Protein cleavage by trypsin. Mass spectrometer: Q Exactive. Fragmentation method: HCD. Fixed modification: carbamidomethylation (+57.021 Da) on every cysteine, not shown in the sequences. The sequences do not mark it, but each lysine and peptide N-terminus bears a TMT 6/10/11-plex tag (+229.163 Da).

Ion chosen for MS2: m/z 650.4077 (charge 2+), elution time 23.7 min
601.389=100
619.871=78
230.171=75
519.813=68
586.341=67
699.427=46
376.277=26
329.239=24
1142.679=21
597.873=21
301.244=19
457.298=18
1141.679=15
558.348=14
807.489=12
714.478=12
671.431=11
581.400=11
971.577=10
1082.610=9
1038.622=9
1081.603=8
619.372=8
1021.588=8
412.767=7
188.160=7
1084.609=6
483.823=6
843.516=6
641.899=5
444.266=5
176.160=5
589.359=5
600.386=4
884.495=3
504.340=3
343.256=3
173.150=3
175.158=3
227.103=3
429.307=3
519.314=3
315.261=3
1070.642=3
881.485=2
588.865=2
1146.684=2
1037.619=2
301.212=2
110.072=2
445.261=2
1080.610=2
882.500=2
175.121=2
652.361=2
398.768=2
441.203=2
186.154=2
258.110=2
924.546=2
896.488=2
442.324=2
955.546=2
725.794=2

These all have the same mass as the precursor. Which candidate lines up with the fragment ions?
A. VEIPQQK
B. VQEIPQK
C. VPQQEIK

Select B (VQEIPQK). Count of matched b and y ions: 5 for A, 11 for B and 4 for C.

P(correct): 99%
Matched peaks:
| m/z | ion |
|---|---|
| 230.171 | intact tag |
| 258.110 | internal QE |
| 301.244 | a1+ |
| 329.239 | b1+ |
| 376.277 | y1+ |
| 429.307 | a2+ |
| 457.298 | b2+ |
| 504.340 | y2+ |
| 558.348 | a3+ |
| 586.341 | b3+ |
| 601.389 | y3+ |
| 641.899 | p-NH3++ |
| 671.431 | a4+ |
| 699.427 | b4+ |
| 714.478 | y4+ |
| 843.516 | y5+ |
| 924.546 | b6+ |
| 971.577 | y6+ |